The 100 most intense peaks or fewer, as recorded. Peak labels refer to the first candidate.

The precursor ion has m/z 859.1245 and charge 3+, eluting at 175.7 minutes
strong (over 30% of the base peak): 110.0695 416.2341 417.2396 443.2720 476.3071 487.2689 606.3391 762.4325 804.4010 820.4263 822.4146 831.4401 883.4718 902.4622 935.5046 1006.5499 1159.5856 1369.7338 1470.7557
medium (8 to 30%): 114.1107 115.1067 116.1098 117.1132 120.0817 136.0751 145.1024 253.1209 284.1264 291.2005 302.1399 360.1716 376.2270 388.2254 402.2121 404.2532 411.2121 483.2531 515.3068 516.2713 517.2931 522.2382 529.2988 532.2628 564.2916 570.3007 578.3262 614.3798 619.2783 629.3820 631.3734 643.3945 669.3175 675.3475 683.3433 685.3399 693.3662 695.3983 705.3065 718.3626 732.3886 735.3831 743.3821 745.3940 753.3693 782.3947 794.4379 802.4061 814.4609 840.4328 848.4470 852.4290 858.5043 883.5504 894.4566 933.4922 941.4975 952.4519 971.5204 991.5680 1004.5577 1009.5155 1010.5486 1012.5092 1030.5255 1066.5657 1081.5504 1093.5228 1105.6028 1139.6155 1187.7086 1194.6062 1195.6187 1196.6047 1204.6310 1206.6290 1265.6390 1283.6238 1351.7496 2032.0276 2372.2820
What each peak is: 417.2396 is y3 +LER, 532.2628 is y4 +D, 883.4718 is y7 +TIH, 1012.5092 is y8 +E, 1159.5856 is y9 +F, 1369.7338 is y11 +PL, 1470.7557 is y12 +T, 443.2720 is b3 +[+144.1021]-QGL, 606.3391 is b4 +Y, 693.3662 is b5 +S, 822.4146 is b6 +E, 935.5046 is b7 +I, 1006.5499 is b8 +A, 1105.6028 is b9 +V, 1206.6290 is b10 +T, 933.4922 is y16-17(2+), 675.3475 is b5-18, 804.4010 is b6-18, 110.0695 is imm H, 120.0817 is imm F, 136.0751 is imm Y, 114.1107 is reporter ion, 115.1067 is reporter ion, 116.1098 is reporter ion, 117.1132 is reporter ion
Candidate: [+144.1021]-QGLYSEIAVTPLFETIHDLER (0.99)
Elemental formula: C114[13C]3H183N28[15N]O36
Backbone bonds with an ion: 13 of 20
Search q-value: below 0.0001
Taxon: Acidithiobacillus ferrooxidans
Observed mass: 2574.352 Da
Residues whose order the peaks leave open: Q1-L3, P11-L12, T15-H17, L19-R21

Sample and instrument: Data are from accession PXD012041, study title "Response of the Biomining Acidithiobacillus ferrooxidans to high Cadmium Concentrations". Species: Acidithiobacillus ferrooxidans ATCC 53993. Sample details: strain: ATCC 53993; material: cells; itraq mix: control (114), adapted to 100 mM CdSO4 (115), 60 min shock in 75 mM CdSO4 (116). The protease here was trypsin. MS/MS acquired on TripleTOF 5600.